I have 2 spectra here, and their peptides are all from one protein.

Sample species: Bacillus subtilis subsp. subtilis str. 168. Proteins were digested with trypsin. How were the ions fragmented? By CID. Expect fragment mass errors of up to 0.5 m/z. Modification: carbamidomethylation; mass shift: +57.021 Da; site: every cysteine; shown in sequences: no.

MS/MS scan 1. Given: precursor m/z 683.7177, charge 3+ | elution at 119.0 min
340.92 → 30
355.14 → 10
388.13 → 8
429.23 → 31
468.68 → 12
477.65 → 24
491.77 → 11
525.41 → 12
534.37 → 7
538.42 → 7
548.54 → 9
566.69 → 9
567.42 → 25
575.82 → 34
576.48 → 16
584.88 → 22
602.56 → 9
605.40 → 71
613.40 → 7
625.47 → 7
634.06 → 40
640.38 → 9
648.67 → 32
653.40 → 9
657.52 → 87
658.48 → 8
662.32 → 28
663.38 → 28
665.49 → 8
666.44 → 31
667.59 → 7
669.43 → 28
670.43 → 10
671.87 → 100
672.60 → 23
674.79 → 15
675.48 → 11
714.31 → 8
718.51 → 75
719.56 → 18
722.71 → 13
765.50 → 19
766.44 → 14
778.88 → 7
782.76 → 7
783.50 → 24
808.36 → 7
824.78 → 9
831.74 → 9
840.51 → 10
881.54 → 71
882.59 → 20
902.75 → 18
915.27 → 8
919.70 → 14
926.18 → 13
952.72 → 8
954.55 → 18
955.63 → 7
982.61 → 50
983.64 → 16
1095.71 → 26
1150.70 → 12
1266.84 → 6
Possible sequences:
1. QVAADQGIK[Carbamyl]LTYLPYVVK: high
Peak assignments:
340.92 → 30 [?]
355.14 → 10 [?]
388.13 → 8 [?]
429.23 → 31 [?]
468.68 → 12 [?]
477.65 → 24 [b9++]
491.77 → 11 [?]
525.41 → 12 [b10-H2O++]
534.37 → 7 [b10++]
538.42 → 7 [?]
548.54 → 9 [y9++]
566.69 → 9 [?]
567.42 → 25 [?]
575.82 → 34 [b11-H2O++]
576.48 → 16 [?]
584.88 → 22 [b11++]
602.56 → 9 [?]
605.40 → 71 [y5]
613.40 → 7 [b6]
625.47 → 7 [?]
634.06 → 40 [y10++]
640.38 → 9 [?]
648.67 → 32 [?]
653.40 → 9 [b7-NH3]
657.52 → 87 [b12-H2O++]
658.48 → 8 [?]
662.32 → 28 [?]
663.38 → 28 [?]
665.49 → 8 [?]
666.44 → 31 [b12++]
667.59 → 7 [?]
669.43 → 28 [?]
670.43 → 10 [?]
671.87 → 100 [?]
672.60 → 23 [?]
674.79 → 15 [?]
675.48 → 11 [?]
714.31 → 8 [?]
718.51 → 75 [y6]
719.56 → 18 [y6 13C]
722.71 → 13 [?]
765.50 → 19 [b8-H2O]
766.44 → 14 [?]
778.88 → 7 [?]
782.76 → 7 [?]
783.50 → 24 [?]
808.36 → 7 [?]
824.78 → 9 [?]
831.74 → 9 [?]
840.51 → 10 [y14++]
881.54 → 71 [y7]
882.59 → 20 [y7 13C]
902.75 → 18 [b16++ or y16-H2O++]
915.27 → 8 [?]
919.70 → 14 [?]
926.18 → 13 [?]
952.72 → 8 [?]
954.55 → 18 [b9]
955.63 → 7 [b9 13C]
982.61 → 50 [y8]
983.64 → 16 [y8 13C]
1095.71 → 26 [y9]
1150.70 → 12 [b11-H2O]
1266.84 → 6 [y10]

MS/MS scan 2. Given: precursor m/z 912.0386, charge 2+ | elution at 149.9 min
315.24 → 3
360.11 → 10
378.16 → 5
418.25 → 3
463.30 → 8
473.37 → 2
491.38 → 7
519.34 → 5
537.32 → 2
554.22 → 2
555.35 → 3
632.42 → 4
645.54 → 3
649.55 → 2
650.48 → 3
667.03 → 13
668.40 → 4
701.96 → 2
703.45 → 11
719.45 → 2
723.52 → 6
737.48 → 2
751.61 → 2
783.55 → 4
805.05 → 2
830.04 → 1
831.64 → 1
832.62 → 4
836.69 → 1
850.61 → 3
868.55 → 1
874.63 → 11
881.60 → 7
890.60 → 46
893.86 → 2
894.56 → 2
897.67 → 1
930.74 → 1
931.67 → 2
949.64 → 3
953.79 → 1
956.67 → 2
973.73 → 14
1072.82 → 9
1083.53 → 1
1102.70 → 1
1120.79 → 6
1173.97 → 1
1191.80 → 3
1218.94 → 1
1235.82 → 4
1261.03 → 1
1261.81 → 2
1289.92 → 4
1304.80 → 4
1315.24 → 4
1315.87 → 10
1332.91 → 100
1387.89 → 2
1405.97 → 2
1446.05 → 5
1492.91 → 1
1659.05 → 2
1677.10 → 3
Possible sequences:
1. LTYLPYVVK[Carbamyl]ALTSALK: high
Peak assignments:
315.24 → 3 [?]
360.11 → 10 [b3-H2O]
378.16 → 5 [b3]
418.25 → 3 [y4]
463.30 → 8 [a4]
473.37 → 2 [b4-H2O]
491.38 → 7 [b4]
519.34 → 5 [y5]
537.32 → 2 [?]
554.22 → 2 [?]
555.35 → 3 [?]
632.42 → 4 [y6]
645.54 → 3 [?]
649.55 → 2 [?]
650.48 → 3 [?]
667.03 → 13 [y12++]
668.40 → 4 [?]
701.96 → 2 [?]
703.45 → 11 [y7]
719.45 → 2 [?]
723.52 → 6 [?]
737.48 → 2 [?]
751.61 → 2 [?]
783.55 → 4 [?]
805.05 → 2 [y14++]
830.04 → 1 [?]
831.64 → 1 [?]
832.62 → 4 [b7-H2O]
836.69 → 1 [?]
850.61 → 3 [b7]
868.55 → 1 [?]
874.63 → 11 [y8]
881.60 → 7 [?]
890.60 → 46 [?]
893.86 → 2 [?]
894.56 → 2 [?]
897.67 → 1 [?]
930.74 → 1 [?]
931.67 → 2 [b8-H2O]
949.64 → 3 [b8]
953.79 → 1 [?]
956.67 → 2 [?]
973.73 → 14 [y9]
1072.82 → 9 [y10]
1083.53 → 1 [?]
1102.70 → 1 [?]
1120.79 → 6 [b9]
1173.97 → 1 [?]
1191.80 → 3 [b10]
1218.94 → 1 [?]
1235.82 → 4 [y11]
1261.03 → 1 [?]
1261.81 → 2 [?]
1289.92 → 4 [?]
1304.80 → 4 [b11]
1315.24 → 4 [?]
1315.87 → 10 [y12-NH3]
1332.91 → 100 [y12]
1387.89 → 2 [?]
1405.97 → 2 [b12]
1446.05 → 5 [y13]
1492.91 → 1 [b13]
1659.05 → 2 [?]
1677.10 → 3 [b15]

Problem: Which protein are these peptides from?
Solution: Dihydrolipoyllysine-residue acetyltransferase component of pyruvate dehydrogenase complex (pdhC, P21883).

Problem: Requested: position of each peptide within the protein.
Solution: QVAADQGIKLTYLPYVVK (258-275), LTYLPYVVKALTSALK (267-282).

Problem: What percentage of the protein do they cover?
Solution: Coverage 6% (25/442 residues).